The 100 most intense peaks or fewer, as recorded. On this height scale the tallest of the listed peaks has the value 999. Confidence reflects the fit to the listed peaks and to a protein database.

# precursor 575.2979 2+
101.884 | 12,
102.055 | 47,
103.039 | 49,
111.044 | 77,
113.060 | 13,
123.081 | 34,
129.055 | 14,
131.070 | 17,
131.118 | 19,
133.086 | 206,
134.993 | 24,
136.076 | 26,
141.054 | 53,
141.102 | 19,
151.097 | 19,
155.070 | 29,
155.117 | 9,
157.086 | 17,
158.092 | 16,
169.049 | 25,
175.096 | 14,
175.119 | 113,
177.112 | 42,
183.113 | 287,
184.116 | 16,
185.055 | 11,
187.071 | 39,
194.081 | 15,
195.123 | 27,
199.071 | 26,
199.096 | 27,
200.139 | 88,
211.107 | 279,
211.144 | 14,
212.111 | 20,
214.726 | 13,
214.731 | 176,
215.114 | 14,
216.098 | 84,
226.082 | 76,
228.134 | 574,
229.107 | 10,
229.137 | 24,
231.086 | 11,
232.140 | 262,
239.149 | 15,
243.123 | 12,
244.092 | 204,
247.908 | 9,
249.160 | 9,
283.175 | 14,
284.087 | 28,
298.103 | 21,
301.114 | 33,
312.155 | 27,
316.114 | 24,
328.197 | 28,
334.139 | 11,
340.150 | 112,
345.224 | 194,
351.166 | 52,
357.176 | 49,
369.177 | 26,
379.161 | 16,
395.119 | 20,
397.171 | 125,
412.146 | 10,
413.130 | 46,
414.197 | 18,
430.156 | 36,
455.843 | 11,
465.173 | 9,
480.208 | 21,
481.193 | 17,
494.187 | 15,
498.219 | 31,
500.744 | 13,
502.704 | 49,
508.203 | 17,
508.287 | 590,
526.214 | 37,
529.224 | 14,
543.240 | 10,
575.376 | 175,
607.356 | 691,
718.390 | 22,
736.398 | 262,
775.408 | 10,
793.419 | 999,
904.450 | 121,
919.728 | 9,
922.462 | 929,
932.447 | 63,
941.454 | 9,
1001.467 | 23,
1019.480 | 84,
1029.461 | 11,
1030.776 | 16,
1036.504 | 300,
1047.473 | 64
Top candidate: LNEGEVYLGR (very strong, 99%)
Mods: none; Theoretical neutral mass: 1148.5826 Da; Precursor mass error: -1.2 ppm; Source protein: Polyribonucleotide nucleotidyltransferase (pnp, P72659); Position in protein: 630-639; Taxon: Synechocystis sp.; Observed mass: 1148.581 Da; Residues whose order the peaks leave open: none
Assigned peaks:
m/z 102.055: Imm-E
m/z 136.076: Imm-Y
m/z 158.092: y1-NH3
m/z 175.119: y1
m/z 187.071: internal EG
m/z 200.139: a2
m/z 211.107: b2-NH3
m/z 212.111: b2-NH3 M+1
m/z 215.114: y2-NH3
m/z 216.098: internal NE-CO
m/z 226.082: internal NE-H2O
m/z 228.134: b2
m/z 229.137: b2 M+1
m/z 232.140: y2
m/z 244.092: internal NE
m/z 298.103: internal EGE-H2O
m/z 301.114: internal NEG
m/z 316.114: internal EGE
m/z 328.197: y3-NH3
m/z 340.150: b3-NH3
m/z 345.224: y3
m/z 357.176: b3
m/z 397.171: b4-NH3
m/z 414.197: b4
m/z 430.156: internal NEGE
m/z 508.287: y4
m/z 526.214: b5-NH3
m/z 543.240: b5
m/z 607.356: y5
m/z 718.390: y6-H2O
m/z 736.398: y6
m/z 775.408: y7-H2O
m/z 793.419: y7
m/z 904.450: y8-H2O
m/z 922.462: y8
m/z 1019.480: y9-NH3
m/z 1036.504: y9

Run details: The sample originates from Synechocystis sp. PCC 6803. The sample: strain: PCC 6803 wild type; material: cells; genotype: wild type carrying rhamnose-inducible FLAG-tagged protein plasmid; medium: CD medium, high-density cultivation; time: 24 h after rhamnose induction; extract: anti-FLAG co-immunoprecipitation eluate. Digestion of the proteins employed trypsin. Mass spectrometer: Q Exactive HF. Processing: isotope clusters collapsed and converted to charge 1; other peaks left as measured.